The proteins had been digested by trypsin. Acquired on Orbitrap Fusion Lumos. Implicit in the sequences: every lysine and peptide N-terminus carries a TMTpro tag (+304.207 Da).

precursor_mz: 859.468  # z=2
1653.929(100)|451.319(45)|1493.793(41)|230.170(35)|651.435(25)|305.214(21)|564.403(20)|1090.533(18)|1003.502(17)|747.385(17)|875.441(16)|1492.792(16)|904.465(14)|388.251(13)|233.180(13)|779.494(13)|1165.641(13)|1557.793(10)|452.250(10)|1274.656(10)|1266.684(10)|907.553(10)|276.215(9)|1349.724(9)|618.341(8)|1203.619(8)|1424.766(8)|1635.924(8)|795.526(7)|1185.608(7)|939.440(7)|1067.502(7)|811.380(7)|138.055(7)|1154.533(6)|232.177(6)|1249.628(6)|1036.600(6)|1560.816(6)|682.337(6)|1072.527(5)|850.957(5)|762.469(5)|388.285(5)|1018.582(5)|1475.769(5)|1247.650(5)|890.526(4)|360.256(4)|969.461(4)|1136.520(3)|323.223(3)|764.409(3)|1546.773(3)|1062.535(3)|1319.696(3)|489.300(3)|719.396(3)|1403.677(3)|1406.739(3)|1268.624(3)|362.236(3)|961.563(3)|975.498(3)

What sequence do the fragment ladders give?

The precursor sits at m/z 859.468 with charge 2+, so the neutral mass is 1716.921 Da.

Start at 19.018 (water plus a proton) and follow the y series from the C-terminus:
y1 451.319: +432.301 = K(+304.21)
y2 564.403: +113.084 = L/I
y3 651.435: +87.032 = S
y4 779.494: +128.059 = Q
y5 907.553: +128.059 = Q
y6 1036.600: +129.047 = E
y7 1165.641: +129.041 = E
y8 1266.684: +101.043 = T
Between the last y ion and the whole peptide (MH+): 451.24 = M(+15.99) with the terminal +304.21

Reading the b ions from the N-terminus, with a proton (1.007) as the start:
b1 452.250: +451.243 = M(+15.99) with the terminal +304.21
b3 682.337: +230.087 = a gap, perhaps E + T
b4 811.380: +129.043 = E
b5 939.440: +128.060 = Q
b6 1067.502: +128.062 = Q
b7 1154.533: +87.031 = S
End of the b ladder to MH+ - H2O: 545.39 = a gap, perhaps K(+304.21) + L/I

M(ox)TEEQQSLK is the matched peptide, and its calculated mass is 1716.921 Da. The mass differences alone cannot distinguish L from I.

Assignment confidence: confident, 99%
What each peak is: 451.319 is y(1) | 651.435 is y(3) | 305.214 is whole tag | 564.403 is y(2) | 1090.533 is b(7)-CH4SO | 1003.502 is b(6)-CH4SO | 747.385 is b(4)-CH4SO | 875.441 is b(5)-CH4SO | 779.494 is y(4) | 1165.641 is y(7) | 452.250 is b(1) | 1266.684 is y(8) | 907.553 is y(5) | 618.341 is b(3)-CH4SO | 1203.619 is b(8)-CH4SO | 939.440 is b(5) | 1067.502 is b(6) | 811.380 is b(4) | 1154.533 is b(7) | 1036.600 is y(6) | 682.337 is b(3) | 850.957 is precursor-NH3^2+ | 762.469 is y(4)-NH3 | 1018.582 is y(6)-H2O | 890.526 is y(5)-NH3 | 1136.520 is b(7)-H2O | 489.300 is b(2)-CH4SO